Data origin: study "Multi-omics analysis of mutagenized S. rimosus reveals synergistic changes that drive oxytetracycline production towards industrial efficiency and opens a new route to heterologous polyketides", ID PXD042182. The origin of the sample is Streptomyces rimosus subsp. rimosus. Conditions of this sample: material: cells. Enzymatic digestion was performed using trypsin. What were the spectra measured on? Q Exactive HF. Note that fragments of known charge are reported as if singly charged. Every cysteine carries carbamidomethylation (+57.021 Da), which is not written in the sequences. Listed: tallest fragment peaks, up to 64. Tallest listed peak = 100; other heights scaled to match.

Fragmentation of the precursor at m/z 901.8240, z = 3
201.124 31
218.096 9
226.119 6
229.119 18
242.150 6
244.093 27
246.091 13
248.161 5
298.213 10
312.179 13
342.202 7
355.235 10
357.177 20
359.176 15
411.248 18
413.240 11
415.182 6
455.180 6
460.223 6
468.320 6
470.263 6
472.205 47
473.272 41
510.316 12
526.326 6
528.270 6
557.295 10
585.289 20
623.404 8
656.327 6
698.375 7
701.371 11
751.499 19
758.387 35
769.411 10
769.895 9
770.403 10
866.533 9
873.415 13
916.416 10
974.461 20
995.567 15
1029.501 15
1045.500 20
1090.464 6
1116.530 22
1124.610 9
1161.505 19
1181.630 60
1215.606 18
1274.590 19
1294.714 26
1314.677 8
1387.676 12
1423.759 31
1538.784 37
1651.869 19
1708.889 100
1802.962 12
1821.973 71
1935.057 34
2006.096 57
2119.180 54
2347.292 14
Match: DLQDIIAILGIDELGEEDKLVVHR
Est. probability: 0.98
Molecular formula: C119H199N31O40 | Monoisotopic mass: 2702.4491 Da | Precursor mass error: +0.4 ppm | Cleavages seen: 19 of 23 | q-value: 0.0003 | Source protein: ATP synthase subunit beta (atpD, A0ABY3YZ45) | Position in protein: 387-410 | Species: Streptomyces rimosus | Measured neutral mass: 2702.450 Da
Annotation:
m/z 201.12: a(2)
m/z 229.12: b(2)
m/z 242.15: LQ internal
m/z 244.09: QD internal
m/z 298.21: IIA internal
m/z 312.18: y(2)
m/z 342.20: DII internal
m/z 355.24: AILG internal
m/z 357.18: b(3)
m/z 411.25: y(3)
m/z 413.24: DIIA internal
m/z 415.18: GIDE internal
m/z 455.18: b(4)-NH3
m/z 470.26: LQDI internal
m/z 472.21: b(4)
m/z 510.32: y(4)
m/z 557.30: a(5)
m/z 585.29: b(5)
m/z 623.40: y(5)
m/z 698.38: b(6)
m/z 751.50: y(6)
m/z 769.41: b(7)
m/z 769.90: y(13)++
m/z 770.40: y(13)++ M+1
m/z 1124.61: y(9)
m/z 1181.63: y(10)
m/z 1294.71: y(11)
m/z 1423.76: y(12)
m/z 1538.78: y(13)
m/z 1651.87: y(14)
m/z 1708.89: b(16)
m/z 1821.97: y(16)
m/z 1935.06: y(17)
m/z 2006.10: y(18)
m/z 2119.18: y(19)
m/z 2347.29: y(21)